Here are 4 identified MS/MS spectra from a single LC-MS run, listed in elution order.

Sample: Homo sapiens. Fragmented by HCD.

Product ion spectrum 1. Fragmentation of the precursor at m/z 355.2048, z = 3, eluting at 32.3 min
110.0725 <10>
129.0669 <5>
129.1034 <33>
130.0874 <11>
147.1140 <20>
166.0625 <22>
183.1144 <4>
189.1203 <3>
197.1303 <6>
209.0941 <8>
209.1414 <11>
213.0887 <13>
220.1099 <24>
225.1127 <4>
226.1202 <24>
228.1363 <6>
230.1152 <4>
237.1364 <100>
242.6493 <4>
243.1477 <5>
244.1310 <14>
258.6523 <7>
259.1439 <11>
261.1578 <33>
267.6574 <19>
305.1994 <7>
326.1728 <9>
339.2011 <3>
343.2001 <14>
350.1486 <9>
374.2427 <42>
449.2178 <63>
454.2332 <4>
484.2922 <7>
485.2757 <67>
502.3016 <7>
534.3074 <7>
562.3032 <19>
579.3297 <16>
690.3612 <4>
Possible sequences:
* VHPDLQLNK (prob. 0.99)
Share of listed intensity explained: 73%
Source protein: 2-Hydroxyacid oxidase 2 (HAO2, Q9NYQ3)
Residues: 131-139
Order not shown by the fragments: V1-H2, P3-D4
Ion assignments: immonium H 110.0725; y1-H2O+ 129.1034; y1-NH3+ 130.0874; y1+ 147.1140; a2+ 209.1414; int PD 213.0887; b4++ 225.1127; int LN 228.1363; b2+ 237.1364; y2-H2O+ 243.1477; y2-NH3+ 244.1310; y2+ 261.1578; int PDL 326.1728; int HPD 350.1486; y3+ 374.2427; b4+ 449.2178; int PDLQ 454.2332; y4-H2O+ 484.2922; y4-NH3+ 485.2757; y4+ 502.3016; a5+ 534.3074; b5+ 562.3032; b6+ 690.3612

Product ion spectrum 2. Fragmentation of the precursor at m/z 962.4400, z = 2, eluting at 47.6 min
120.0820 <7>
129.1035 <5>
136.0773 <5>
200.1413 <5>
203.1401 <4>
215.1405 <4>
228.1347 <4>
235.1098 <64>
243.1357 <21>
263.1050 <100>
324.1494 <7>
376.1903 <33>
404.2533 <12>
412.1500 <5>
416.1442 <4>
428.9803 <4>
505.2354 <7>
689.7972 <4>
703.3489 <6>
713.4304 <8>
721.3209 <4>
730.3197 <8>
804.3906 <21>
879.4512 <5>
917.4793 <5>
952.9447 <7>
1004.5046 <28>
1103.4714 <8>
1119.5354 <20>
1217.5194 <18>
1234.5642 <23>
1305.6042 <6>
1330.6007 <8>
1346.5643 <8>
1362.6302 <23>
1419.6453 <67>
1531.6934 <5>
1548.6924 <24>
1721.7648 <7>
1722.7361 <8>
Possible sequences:
* DFIEGGADDSITRDDNIA (prob. 0.99)
Share of listed intensity explained: 77%
Source protein: 2-Hydroxyacid oxidase 2 (HAO2, Q9NYQ3)
Residues: 23-40
Order not shown by the fragments: D1-F2, R13-N16, I17-A18
Ion assignments: immonium F 120.0820; int NI-CO 200.1413; y2+ 203.1401; int IT 215.1405; int NI 228.1347; a2+ 235.1098; int IE 243.1357; b2+ 263.1050; b3+ 376.1903; b4+ 505.2354; y6+ 703.3489; y7+ 804.3906; y8+ 917.4793; y9+ 1004.5046; y10+ 1119.5354; y11+ 1234.5642; y12+ 1305.6042; y13+ 1362.6302; y14+ 1419.6453; y15+ 1548.6924

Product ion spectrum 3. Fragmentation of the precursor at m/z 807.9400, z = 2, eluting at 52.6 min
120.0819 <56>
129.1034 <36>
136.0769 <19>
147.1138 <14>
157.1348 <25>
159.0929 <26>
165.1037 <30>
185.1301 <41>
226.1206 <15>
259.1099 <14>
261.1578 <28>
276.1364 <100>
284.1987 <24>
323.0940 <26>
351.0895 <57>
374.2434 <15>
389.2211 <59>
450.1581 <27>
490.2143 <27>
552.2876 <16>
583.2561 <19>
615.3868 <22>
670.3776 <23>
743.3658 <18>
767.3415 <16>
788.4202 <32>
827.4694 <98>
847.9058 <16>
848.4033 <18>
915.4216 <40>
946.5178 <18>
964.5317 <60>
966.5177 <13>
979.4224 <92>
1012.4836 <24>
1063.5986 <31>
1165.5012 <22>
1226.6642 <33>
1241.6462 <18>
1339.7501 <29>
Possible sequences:
* FQLYVHPDLQLNK (prob. 0.99)
Share of listed intensity explained: 56%
Source protein: 2-Hydroxyacid oxidase 2 (HAO2, Q9NYQ3)
Residues: 127-139
Order not shown by the fragments: F1-Q2, P7-D8, L9-Q10
Ion assignments: immonium F 120.0819; y1-H2O+ 129.1034; immonium Y 136.0769; y1+ 147.1138; b2-NH3+ 259.1099; y2+ 261.1578; b2+ 276.1364; y3+ 374.2434; b3+ 389.2211; b4+ 552.2876; y5+ 615.3868; y11++ 670.3776; b6+ 788.4202; y7+ 827.4694; y8-H2O+ 946.5178; y8+ 964.5317; y9+ 1063.5986; y10+ 1226.6642; b10+ 1241.6462; y11+ 1339.7501

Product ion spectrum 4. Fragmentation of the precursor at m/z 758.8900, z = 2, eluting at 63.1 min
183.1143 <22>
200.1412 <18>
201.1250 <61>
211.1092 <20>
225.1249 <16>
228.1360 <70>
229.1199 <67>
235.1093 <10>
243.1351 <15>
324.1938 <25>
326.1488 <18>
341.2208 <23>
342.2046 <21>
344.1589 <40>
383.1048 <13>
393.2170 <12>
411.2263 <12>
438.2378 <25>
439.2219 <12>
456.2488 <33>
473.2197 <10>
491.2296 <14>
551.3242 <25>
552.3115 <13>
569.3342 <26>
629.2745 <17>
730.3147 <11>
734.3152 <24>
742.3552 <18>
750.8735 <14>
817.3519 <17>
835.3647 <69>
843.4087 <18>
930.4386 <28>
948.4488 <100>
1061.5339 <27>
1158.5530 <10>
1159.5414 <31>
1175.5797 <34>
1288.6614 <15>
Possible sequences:
* EVLNILTNEFHTS (prob. 0.99)
Share of listed intensity explained: 80%
Source protein: 2-Hydroxyacid oxidase 2 (HAO2, Q9NYQ3)
Residues: 317-329
Order not shown by the fragments: E1-V2, N8-E9, H11-S13
Ion assignments: int LN-CO 200.1412; a2+ 201.1250; b2-H2O+ 211.1092; int LN 228.1360; b2+ 229.1199; b3-H2O+ 324.1938; y3-H2O+ 326.1488; int LNI 341.2208; b3+ 342.2046; y3+ 344.1589; b4-H2O+ 438.2378; b4-NH3+ 439.2219; b4+ 456.2488; y4-H2O+ 473.2197; y4+ 491.2296; b5-H2O+ 551.3242; b5-NH3+ 552.3115; b5+ 569.3342; y6+ 734.3152; y7-H2O+ 817.3519; y7+ 835.3647; y8-H2O+ 930.4386; y8+ 948.4488; y9+ 1061.5339; y10-NH3+ 1158.5530; y10+ 1175.5797; y11+ 1288.6614